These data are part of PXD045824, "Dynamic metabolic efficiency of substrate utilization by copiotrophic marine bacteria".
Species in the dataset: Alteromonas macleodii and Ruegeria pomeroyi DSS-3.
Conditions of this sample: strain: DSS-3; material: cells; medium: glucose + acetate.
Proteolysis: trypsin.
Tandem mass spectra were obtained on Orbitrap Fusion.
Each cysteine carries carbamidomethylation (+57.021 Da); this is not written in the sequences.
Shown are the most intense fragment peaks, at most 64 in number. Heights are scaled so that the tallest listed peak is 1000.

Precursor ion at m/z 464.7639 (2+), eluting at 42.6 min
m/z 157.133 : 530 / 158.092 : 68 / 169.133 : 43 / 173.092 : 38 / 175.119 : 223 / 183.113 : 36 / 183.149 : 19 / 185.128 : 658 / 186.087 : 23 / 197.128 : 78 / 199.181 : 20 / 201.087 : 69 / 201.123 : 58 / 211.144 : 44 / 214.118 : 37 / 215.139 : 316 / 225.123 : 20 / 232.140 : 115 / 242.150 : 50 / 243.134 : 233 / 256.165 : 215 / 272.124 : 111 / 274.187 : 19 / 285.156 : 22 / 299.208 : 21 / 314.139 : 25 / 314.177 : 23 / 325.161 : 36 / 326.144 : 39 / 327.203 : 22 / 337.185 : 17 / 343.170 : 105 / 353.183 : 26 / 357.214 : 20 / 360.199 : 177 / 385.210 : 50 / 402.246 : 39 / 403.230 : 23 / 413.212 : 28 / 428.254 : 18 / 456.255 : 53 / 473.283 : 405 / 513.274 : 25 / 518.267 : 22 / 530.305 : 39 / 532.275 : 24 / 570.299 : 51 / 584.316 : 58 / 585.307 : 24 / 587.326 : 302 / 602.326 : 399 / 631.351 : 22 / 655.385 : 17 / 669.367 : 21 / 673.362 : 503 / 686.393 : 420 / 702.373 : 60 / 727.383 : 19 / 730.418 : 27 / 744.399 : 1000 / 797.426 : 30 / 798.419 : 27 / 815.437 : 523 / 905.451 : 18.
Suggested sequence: LAAAEIQGR [0.99]
PTMs: none
Formula: C39H69N13O13
Precursor mass error: -0.6 ppm
Matched intensity: 78%
Backbone bonds with an ion: 8 of 8
Precursor neutral mass: 927.513 Da
Peak labels:
m/z 157.133 : 530 = a2 / 158.092 : 68 = y1-NH3 / 169.133 : 43 = unknown / 173.092 : 38 = internal AE-CO / 175.119 : 223 = y1 / 183.113 : 36 = unknown / 183.149 : 19 = unknown / 185.128 : 658 = b2 / 186.087 : 23 = internal QG / 197.128 : 78 = unknown / 199.181 : 20 = unknown / 201.087 : 69 = internal AE / 201.123 : 58 = unknown / 211.144 : 44 = unknown / 214.118 : 37 = internal AAA / 215.139 : 316 = internal EI-CO / 225.123 : 20 = internal EI-H2O / 232.140 : 115 = y2 / 242.150 : 50 = internal IQ / 243.134 : 233 = internal EI / 256.165 : 215 = b3 / 272.124 : 111 = internal AAE / 274.187 : 19 = unknown / 285.156 : 22 = unknown / 299.208 : 21 = a4 / 314.139 : 25 = unknown / 314.177 : 23 = unknown / 325.161 : 36 = unknown / 326.144 : 39 = unknown / 327.203 : 22 = b4 / 337.185 : 17 = y6^2 / 343.170 : 105 = y3-NH3 / 353.183 : 26 = unknown / 357.214 : 20 = unknown / 360.199 : 177 = y3 / 385.210 : 50 = internal AAEI / 402.246 : 39 = unknown / 403.230 : 23 = unknown / 413.212 : 28 = unknown / 428.254 : 18 = unknown / 456.255 : 53 = parent-NH3^2 / 473.283 : 405 = y4 / 513.274 : 25 = unknown / 518.267 : 22 = unknown / 530.305 : 39 = unknown / 532.275 : 24 = unknown / 570.299 : 51 = unknown / 584.316 : 58 = y5-H2O / 585.307 : 24 = unknown / 587.326 : 302 = unknown / 602.326 : 399 = y5 / 631.351 : 22 = unknown / 655.385 : 17 = unknown / 669.367 : 21 = unknown / 673.362 : 503 = y6 / 686.393 : 420 = unknown / 702.373 : 60 = unknown / 727.383 : 19 = unknown / 730.418 : 27 = unknown / 744.399 : 1000 = y7 / 797.426 : 30 = y8-H2O / 798.419 : 27 = unknown / 815.437 : 523 = y8 / 905.451 : 18 = unknown.